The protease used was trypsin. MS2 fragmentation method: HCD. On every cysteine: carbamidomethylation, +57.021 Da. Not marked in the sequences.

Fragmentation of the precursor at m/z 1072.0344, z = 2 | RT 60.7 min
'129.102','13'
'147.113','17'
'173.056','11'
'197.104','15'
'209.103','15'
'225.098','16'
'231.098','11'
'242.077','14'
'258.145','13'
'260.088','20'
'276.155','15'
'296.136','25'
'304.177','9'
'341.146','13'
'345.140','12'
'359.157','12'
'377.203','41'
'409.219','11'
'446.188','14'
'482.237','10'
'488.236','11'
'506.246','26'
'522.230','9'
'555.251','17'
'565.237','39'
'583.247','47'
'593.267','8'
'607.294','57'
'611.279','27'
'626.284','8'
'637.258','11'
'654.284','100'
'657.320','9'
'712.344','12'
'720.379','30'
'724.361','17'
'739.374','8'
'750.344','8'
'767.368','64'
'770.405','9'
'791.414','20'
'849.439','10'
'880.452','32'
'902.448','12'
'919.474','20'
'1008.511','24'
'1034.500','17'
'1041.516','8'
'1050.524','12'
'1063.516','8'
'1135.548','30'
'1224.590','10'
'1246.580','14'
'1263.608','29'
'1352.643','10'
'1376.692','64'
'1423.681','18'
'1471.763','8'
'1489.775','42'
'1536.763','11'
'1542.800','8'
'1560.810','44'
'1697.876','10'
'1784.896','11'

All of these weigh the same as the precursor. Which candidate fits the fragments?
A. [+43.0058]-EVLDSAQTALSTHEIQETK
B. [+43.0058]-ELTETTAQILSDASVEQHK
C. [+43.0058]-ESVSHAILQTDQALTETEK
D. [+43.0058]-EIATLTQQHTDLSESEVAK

Best fit: C

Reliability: confident, 99%
Matched peaks: y1-18 = 129.102, y1 = 147.113, b1 = 173.056, SH-28 internal = 197.104, HA internal = 209.103, SH internal = 225.098, TE internal = 231.098, b2-18 = 242.077, y2-18 = 258.145, b2 = 260.088, y2 = 276.155, SHA internal = 296.136, b3-18 = 341.146, QTD internal = 345.140, b3 = 359.157, y3 = 377.203, SHAI internal = 409.219, b4 = 446.188, y4-18 = 488.236, y4 = 506.246, a5 = 555.251, b5-18 = 565.237, b5 = 583.247, y5 = 607.294, b6 = 654.284, b13^2 = 712.344, y6 = 720.379, a7 = 739.374, b7 = 767.368, y7 = 791.414, y15^2 = 849.439, b8 = 880.452, y8-17 = 902.448, y8 = 919.474, b9 = 1008.511, y9 = 1034.500, parent-17^2 = 1063.516, y10 = 1135.548, b11 = 1224.590, y11-17 = 1246.580, y11 = 1263.608, b12 = 1352.643, y12 = 1376.692, b13 = 1423.681, y13-18 = 1471.763, y13 = 1489.775, b14 = 1536.763, y14-18 = 1542.800, y14 = 1560.810, y15 = 1697.876, y16 = 1784.896